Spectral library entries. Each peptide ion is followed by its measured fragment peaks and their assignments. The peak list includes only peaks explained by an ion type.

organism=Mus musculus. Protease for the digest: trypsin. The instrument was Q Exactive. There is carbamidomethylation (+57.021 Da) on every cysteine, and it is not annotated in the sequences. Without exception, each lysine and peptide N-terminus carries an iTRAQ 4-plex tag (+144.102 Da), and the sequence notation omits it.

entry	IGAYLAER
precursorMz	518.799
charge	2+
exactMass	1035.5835
m/z | Intensität | Zuordnung
102.055 | 3 | E immonium
112.087 | 3 | R-NH3 immonium
136.076 | 11 | Y immonium
145.109 | 48 | intact tag
158.093 | 11 | y1-NH3
175.119 | 72 | y1
230.198 | 8 | a1
258.193 | 8 | b1
287.135 | 9 | y2-NH3
292.129 | 11 | internal-GAY
304.161 | 6 | y2
315.215 | 2 | b2
348.193 | 2 | internal-AYL
358.172 | 8 | y3-NH3
358.258 | 6 | a3
375.199 | 5 | y3
386.252 | 17 | b3
405.214 | 8 | internal-GAYL
471.258 | 3 | y4-NH3
488.284 | 7 | y4
521.321 | 9 | a4
549.316 | 25 | b4
634.317 | 3 | y5-NH3
634.405 | 3 | a5
651.346 | 11 | y5
662.401 | 14 | b5
722.384 | 9 | y6
733.437 | 5 | b6
761.395 | 3 | y7-H2O
762.383 | 3 | y7-NH3
779.406 | 100 | y7
Match confidence: 99%

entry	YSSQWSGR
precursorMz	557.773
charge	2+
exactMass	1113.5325
m/z | Intensität | Zuordnung
101.071 | 11 | Q immonium
112.087 | 7 | R-NH3 immonium
136.076 | 12 | Y immonium
145.108 | 79 | intact tag
158.092 | 19 | y1-NH3
159.092 | 16 | W immonium
175.119 | 50 | y1
215.114 | 10 | y2-NH3
232.140 | 10 | y2
280.178 | 9 | a1
302.146 | 9 | y3-NH3
303.130 | 7 | internal-SSQ
308.173 | 21 | b1
319.172 | 12 | y3
464.226 | 5 | b3-H2O
482.236 | 7 | b3
488.224 | 10 | y4-NH3
505.252 | 15 | y4
548.767 | 6 | parent-H2O^2
549.268 | 7 | parent-H2O^2 isotope
592.288 | 14 | b4-H2O
610.294 | 18 | b4
616.285 | 6 | y5-NH3
633.311 | 10 | y5
720.343 | 18 | y6
789.362 | 8 | y7-H2O
807.374 | 100 | y7
940.425 | 7 | b7
Match confidence: 99%

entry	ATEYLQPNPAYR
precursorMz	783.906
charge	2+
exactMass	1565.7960
m/z | Intensität | Zuordnung
101.071 | 5 | Q immonium
136.076 | 24 | Y immonium
145.109 | 89 | intact tag
158.092 | 11 | y1-NH3
169.097 | 9 | internal-PA
175.119 | 69 | y1
188.150 | 28 | a1
212.103 | 32 | internal-PN
216.146 | 35 | b1
231.097 | 8 | internal-TE
242.150 | 8 | internal-LQ
283.141 | 5 | internal-NPA
289.198 | 5 | a2
309.155 | 6 | internal-PNP
317.194 | 17 | b2
321.155 | 18 | y2-NH3
332.160 | 10 | internal-PAY
338.182 | 6 | y2
380.192 | 17 | internal-PNPA
392.192 | 6 | y3-NH3
394.160 | 10 | internal-TEY
405.211 | 6 | internal-YLQ
418.241 | 22 | a3
428.225 | 14 | b3-H2O
446.237 | 100 | b3
489.245 | 37 | y4-NH3
506.272 | 31 | y4
581.307 | 28 | a4
591.290 | 7 | b4-H2O
603.288 | 16 | y5-NH3
609.301 | 66 | b4
620.315 | 9 | y5
700.335 | 16 | y6-NH3
717.368 | 84 | y6
722.385 | 15 | b5
828.394 | 10 | y7-NH3
845.428 | 28 | y7
850.441 | 12 | b6
958.510 | 38 | y8
1121.574 | 35 | y9
1250.611 | 14 | y10
1351.661 | 19 | y11
Match confidence: 99%

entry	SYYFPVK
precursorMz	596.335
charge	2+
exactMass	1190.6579
m/z | Intensität | Zuordnung
120.081 | 16 | F immonium
136.076 | 23 | Y immonium
145.108 | 32 | intact tag
169.134 | 5 | internal-PV-CO
197.129 | 2 | internal-PV
204.146 | 10 | a1
217.134 | 3 | internal-FP-CO
232.141 | 31 | b1
245.128 | 3 | internal-FP
283.143 | 3 | internal-YF-CO
291.215 | 95 | y1
299.139 | 3 | internal-YY-CO
311.138 | 3 | internal-YF
327.134 | 3 | internal-YY
367.209 | 8 | a2
377.195 | 3 | b2-H2O
390.283 | 17 | y2
395.205 | 23 | b2
487.336 | 100 | y3
530.273 | 30 | a3
558.268 | 30 | b3
634.405 | 28 | y4
677.342 | 9 | a4
705.336 | 9 | b4
797.469 | 7 | y5
960.534 | 4 | y6
Match confidence: 99%

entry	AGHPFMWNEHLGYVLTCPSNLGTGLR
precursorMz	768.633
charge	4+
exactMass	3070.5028
m/z | Intensität | Zuordnung
110.071 | 29 | H immonium
133.043 | 23 | C(cam) immonium
136.076 | 9 | Y immonium
145.109 | 6 | intact tag
157.097 | 6 | internal-PS-CO
158.093 | 4 | y1-NH3
159.091 | 4 | W immonium
167.082 | 3 | internal-PS-H2O
175.119 | 20 | y1
185.092 | 5 | internal-PS
216.146 | 5 | b1
217.134 | 6 | internal-PF-CO
245.128 | 5 | internal-PF
251.150 | 4 | internal-HL
262.085 | 3 | internal-TC
273.168 | 5 | b2
281.124 | 6 | internal-PSN-H2O
299.135 | 11 | internal-PSN
308.171 | 3 | internal-HLG
327.677 | 9 | b5^2
328.198 | 4 | y3-NH3
334.176 | 3 | internal-LGY
345.224 | 6 | y3
376.168 | 3 | internal-PFM
381.151 | 3 | internal-NEH
382.232 | 46 | a3
393.198 | 5 | b6^2
410.227 | 63 | b3
412.217 | 4 | internal-PSNL
446.272 | 6 | y4
451.205 | 6 | b10^3
457.756 | 6 | y9^2
486.269 | 4 | y5-NH3
488.904 | 4 | b11^3
503.294 | 44 | y5
507.911 | 16 | b12^3
543.259 | 8 | b8^2
562.266 | 6 | b13^3
607.781 | 23 | b9^2
616.381 | 19 | y6
626.357 | 6 | a5
654.352 | 10 | b5
667.305 | 3 | b10-H2O^2
667.802 | 4 | b10-NH3^2
676.310 | 41 | b10^2
713.394 | 6 | y7-NH3
730.422 | 26 | y7
732.852 | 15 | b11^2
752.855 | 4 | b12-NH3^2
757.396 | 3 | a6
761.363 | 45 | b12^2
785.390 | 13 | b6
800.430 | 5 | y8-NH3
805.334 | 5 | internal-PFMWNE
817.453 | 30 | y8
842.895 | 26 | b13^2
892.429 | 12 | b14^2
896.495 | 8 | y9-H2O
897.482 | 13 | y9-NH3
914.505 | 100 | y9
971.469 | 6 | b7
990.489 | 3 | b16-H2O^2
1057.508 | 3 | y10-NH3
1074.535 | 14 | y10
1085.511 | 8 | b8
1175.585 | 9 | y11
1186.556 | 3 | a9
1214.554 | 20 | b9
1351.613 | 3 | b10
Match confidence: 99%

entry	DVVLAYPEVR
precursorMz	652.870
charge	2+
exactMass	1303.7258
m/z | Intensität | Zuordnung
136.076 | 16 | Y immonium
145.108 | 15 | intact tag
158.092 | 8 | y1-NH3
175.119 | 51 | y1
199.108 | 6 | internal-PE-CO
227.102 | 18 | internal-PE
235.107 | 4 | internal-AY
257.161 | 12 | y2-NH3
260.136 | 100 | b1
274.187 | 62 | y2
284.196 | 5 | internal-VLA
312.228 | 2 | internal-VVL
326.170 | 12 | internal-PEV
331.210 | 28 | a2
359.204 | 88 | b2
390.166 | 6 | internal-YPE
424.241 | 3 | y7^2
430.278 | 21 | a3
458.273 | 68 | b3
483.255 | 44 | y4-NH3
500.282 | 30 | y4
543.362 | 5 | a4
571.358 | 33 | b4
642.395 | 27 | b5
644.354 | 2 | parent-NH3^2
646.313 | 8 | y5-NH3
663.346 | 25 | y5
734.383 | 61 | y6
805.464 | 3 | b6
830.442 | 2 | y7-NH3
847.467 | 89 | y7
946.535 | 51 | y8
1045.603 | 43 | y9
Match confidence: 99%